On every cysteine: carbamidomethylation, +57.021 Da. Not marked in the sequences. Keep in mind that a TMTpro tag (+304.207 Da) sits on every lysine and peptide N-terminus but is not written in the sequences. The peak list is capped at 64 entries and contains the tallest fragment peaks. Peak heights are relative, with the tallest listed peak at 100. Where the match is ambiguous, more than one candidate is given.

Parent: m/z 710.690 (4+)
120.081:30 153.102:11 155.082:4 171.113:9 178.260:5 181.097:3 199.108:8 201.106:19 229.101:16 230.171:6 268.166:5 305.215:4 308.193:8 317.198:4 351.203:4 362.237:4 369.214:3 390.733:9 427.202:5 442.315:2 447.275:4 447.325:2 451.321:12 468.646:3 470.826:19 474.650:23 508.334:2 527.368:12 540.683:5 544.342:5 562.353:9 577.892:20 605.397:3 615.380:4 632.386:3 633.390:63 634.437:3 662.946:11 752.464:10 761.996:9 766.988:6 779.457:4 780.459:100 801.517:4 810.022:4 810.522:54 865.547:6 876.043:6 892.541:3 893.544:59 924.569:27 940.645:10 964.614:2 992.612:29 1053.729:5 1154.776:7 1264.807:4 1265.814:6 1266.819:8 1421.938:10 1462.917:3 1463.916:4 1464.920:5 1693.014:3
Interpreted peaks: 451.32 y1, 442.32 y2++, 940.65 y3, 470.83 y3++, 1053.73 y4, 527.37 y4++, 1154.78 y5, 577.89 y5++, 634.44 y6++, 662.95 y7++, 1421.94 y8, 474.65 y8+++, 762.00 y9++, 508.33 y9+++, 810.52 y10++, 540.68 y10+++, 876.04 y11++, 924.57 y12++, 362.24 b1, 562.35 b3, 633.39 b4, 780.46 b5, 893.54 b6, 992.61 b7, 801.52 y10-H2O++, 544.34 b3-H2O, 615.38 b4-H2O, 447.33 a2, 605.40 a4, 752.46 a5, 865.55 a6, 964.61 a7, 155.08 internal PG, 171.11 internal GL, 181.10 internal PT-H2O, 199.11 internal PT, 201.11 internal PM-CO, 229.10 internal PM, 268.17 internal PGL, 369.21 internal TPGL, 427.20 internal PMPT, 120.08 F immonium, 305.22 tag ion
Potential peptides:
1. GISAFLVPMPTPGLTLGKK (prob. 99%)
Chemical formula: C114[13C]21H226N24[15N]6O32S | Theoretical neutral mass: 2838.7227 Da | Share of listed intensity explained: 86% | Cleavages seen: 17 of 18 | From protein: Short-chain specific acyl-CoA dehydrogenase, mitochondrial (Acads, Q07417) | Protein's organism: Mus musculus | Observed mass: 2838.731 Da

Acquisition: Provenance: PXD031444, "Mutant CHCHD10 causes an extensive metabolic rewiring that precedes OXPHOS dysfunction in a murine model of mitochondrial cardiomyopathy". Source organism: Mus musculus. Digested with trypsin. Instrument: Orbitrap Fusion Lumos, HCD.